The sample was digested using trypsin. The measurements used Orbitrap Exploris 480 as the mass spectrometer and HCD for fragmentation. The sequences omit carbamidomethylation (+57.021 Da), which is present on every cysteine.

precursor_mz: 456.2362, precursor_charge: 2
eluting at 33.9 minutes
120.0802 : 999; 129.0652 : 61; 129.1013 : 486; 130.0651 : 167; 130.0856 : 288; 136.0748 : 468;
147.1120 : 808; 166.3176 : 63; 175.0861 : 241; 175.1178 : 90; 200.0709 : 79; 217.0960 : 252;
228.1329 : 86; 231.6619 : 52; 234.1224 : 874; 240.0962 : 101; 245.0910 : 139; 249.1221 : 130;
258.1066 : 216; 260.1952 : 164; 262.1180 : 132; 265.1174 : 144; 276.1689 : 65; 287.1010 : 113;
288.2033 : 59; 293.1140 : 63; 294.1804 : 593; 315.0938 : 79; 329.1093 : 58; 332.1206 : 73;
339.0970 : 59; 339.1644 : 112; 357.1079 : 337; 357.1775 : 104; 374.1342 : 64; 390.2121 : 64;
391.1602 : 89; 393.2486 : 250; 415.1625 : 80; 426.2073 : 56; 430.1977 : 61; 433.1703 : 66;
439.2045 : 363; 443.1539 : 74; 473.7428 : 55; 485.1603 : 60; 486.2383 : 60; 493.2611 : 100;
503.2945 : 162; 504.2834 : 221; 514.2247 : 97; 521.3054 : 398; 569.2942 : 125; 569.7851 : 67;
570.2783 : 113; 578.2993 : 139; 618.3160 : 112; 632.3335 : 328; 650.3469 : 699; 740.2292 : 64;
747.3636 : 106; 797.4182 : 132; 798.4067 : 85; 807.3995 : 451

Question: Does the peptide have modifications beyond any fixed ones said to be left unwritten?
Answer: Nope.

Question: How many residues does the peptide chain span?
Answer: Peptide length = 7 residues.

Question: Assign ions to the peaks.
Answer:
| m/z | ion |
|---|---|
| 147.11 | y1 |
| 294.18 | y2 |
| 393.25 | y3 |
| 521.31 | y4 |
| 650.35 | y5 |
| 797.42 | y6 |
| 262.12 | b2 |
| 391.16 | b3 |
| 129.10 | y1-H2O |
| 130.09 | y1-NH3 |
| 276.17 | y2-H2O |
| 503.29 | y4-H2O |
| 504.28 | y4-NH3 |
| 632.33 | y5-H2O |
| 245.09 | b2-NH3 |
| 374.13 | b3-NH3 |
| 234.12 | a2 |
| 228.13 | internal QV |
| 240.10 | internal EQ-H2O |
| 258.11 | internal EQ |
| 339.16 | internal EQV-H2O |
| 357.18 | internal EQV |
| 120.08 | imm(F) |

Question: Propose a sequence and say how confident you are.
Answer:
  NFEQVFK (prob. 99%)

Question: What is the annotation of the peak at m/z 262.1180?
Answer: The ion b2 accounts for m/z 262.1180: the first 2 residues (NF), charge 1+.